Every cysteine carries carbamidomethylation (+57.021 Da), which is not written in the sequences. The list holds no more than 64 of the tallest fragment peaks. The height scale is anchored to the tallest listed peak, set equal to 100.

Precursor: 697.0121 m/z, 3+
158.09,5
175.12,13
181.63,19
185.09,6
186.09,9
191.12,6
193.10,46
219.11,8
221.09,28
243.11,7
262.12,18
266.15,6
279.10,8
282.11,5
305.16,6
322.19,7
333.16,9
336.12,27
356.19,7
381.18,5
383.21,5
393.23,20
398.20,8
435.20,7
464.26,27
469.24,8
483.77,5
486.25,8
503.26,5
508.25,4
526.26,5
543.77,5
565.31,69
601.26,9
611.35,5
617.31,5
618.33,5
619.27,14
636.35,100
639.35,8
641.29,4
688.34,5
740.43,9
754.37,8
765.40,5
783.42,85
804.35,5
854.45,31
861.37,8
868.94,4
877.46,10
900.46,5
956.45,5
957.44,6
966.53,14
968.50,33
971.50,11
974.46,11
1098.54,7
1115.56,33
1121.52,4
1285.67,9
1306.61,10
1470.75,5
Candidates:
1. GYDPSVNAGIFNAFATAAFR 99%
Chemical formula: C96H137N25O28
Error: +3.8 ppm
Intensity explained: 84%
Cleavages seen: 15 of 19
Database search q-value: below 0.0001
Protein match: Peroxidasin (Pxdn, G3HBI1)
Protein positions: 1049-1068
Protein's organism: Cricetulus griseus
Observed mass: 2088.014 Da
Order not fixed by the main ion series: G1-Y2, P4-V6, N7-A8
Assigned peaks:
m/z 636.35: y6
m/z 783.42: y7
m/z 565.31: y5
m/z 193.10: a2
m/z 968.50: y9
m/z 1115.56: y10
m/z 854.45: y8
m/z 221.09: b2
m/z 336.12: b3
m/z 464.26: y4
m/z 393.23: y3
m/z 262.12: internal-FN
m/z 619.27: b6
m/z 175.12: y1
m/z 974.46: b10
m/z 1306.61: b13
m/z 877.46: y17^2
m/z 1285.67: y12
m/z 601.26: b6-18
m/z 186.09: internal-NA
m/z 333.16: internal-FNA
m/z 469.24: internal-PSVNA
m/z 279.10: internal-YD
m/z 398.20: internal-PSVN
m/z 861.37: b9
m/z 219.11: internal-AF
m/z 322.19: y2
m/z 1098.54: y10-17
m/z 243.11: internal-NAG
m/z 356.19: internal-NAGI
m/z 191.12: internal-AF-28
m/z 957.44: b10-17
m/z 185.09: internal-PS
m/z 305.16: y2-17
m/z 618.33: y6-18
m/z 765.40: y7-18
m/z 1470.75: y14
m/z 956.45: b10-18
m/z 383.21: y7-18^2
m/z 526.26: internal-PSVNAG
m/z 158.09: y1-17
m/z 804.35: b8
m/z 868.94: y17-17^2
m/z 1121.52: b11

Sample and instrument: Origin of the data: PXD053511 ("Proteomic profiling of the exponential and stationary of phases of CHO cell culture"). Source organism: Cricetulus griseus. Proteins were subjected to digestion with trypsin. Fragmentation by HCD; spectra measured on Orbitrap Eclipse.